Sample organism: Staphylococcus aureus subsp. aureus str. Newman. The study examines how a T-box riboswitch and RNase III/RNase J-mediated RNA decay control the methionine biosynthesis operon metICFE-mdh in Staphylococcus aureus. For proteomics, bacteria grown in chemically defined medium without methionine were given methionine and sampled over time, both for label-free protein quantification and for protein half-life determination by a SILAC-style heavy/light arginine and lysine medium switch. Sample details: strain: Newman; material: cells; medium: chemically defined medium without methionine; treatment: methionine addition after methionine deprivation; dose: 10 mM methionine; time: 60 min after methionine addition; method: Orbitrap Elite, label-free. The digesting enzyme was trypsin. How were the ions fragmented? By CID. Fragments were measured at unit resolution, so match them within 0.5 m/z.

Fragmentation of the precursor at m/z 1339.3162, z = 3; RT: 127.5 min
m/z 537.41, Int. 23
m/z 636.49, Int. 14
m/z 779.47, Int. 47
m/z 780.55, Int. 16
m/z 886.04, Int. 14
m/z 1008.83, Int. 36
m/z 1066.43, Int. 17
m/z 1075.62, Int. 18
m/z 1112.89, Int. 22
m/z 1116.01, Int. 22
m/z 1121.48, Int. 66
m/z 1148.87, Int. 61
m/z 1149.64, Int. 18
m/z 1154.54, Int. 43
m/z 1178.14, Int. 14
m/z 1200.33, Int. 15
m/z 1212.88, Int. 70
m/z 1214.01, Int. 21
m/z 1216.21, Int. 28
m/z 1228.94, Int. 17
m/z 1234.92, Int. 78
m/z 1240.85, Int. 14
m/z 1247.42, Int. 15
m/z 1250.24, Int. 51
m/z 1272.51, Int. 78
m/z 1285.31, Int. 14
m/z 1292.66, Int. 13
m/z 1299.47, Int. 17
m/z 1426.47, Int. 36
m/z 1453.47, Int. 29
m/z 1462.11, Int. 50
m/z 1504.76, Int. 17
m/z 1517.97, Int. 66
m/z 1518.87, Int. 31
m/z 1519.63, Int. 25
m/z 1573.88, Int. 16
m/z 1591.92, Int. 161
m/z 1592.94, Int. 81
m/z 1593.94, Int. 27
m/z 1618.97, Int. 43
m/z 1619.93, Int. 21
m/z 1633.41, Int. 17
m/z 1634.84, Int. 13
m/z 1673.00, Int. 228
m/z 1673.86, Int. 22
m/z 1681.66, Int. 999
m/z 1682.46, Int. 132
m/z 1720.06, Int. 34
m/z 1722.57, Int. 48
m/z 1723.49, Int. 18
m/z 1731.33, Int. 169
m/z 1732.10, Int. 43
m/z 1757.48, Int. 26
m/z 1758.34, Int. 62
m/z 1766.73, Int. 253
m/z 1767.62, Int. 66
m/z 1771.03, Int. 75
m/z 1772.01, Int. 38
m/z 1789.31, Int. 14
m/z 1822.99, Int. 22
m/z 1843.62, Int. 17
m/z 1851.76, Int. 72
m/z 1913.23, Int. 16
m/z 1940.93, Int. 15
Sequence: SLLGIAVPTQIATHDSDFAKN[+0.9840]EDGSYYLNDSEFQLR
Confidence: more likely than not
Assignments:
mz,ion
779.47,y6
1591.92,y13
1250.24,y21^2+
1462.11,y25^2+
1681.66,y29^2+
1731.33,y30^2+
1766.73,y31^2+
1216.21,y32^3+
1517.97,b15
1720.06,b17
1673.00,y29-H2O^2+
1722.57,y30-H2O^2+
537.41,b6-H2O
780.55,y6 isotope
1592.94,y13 isotope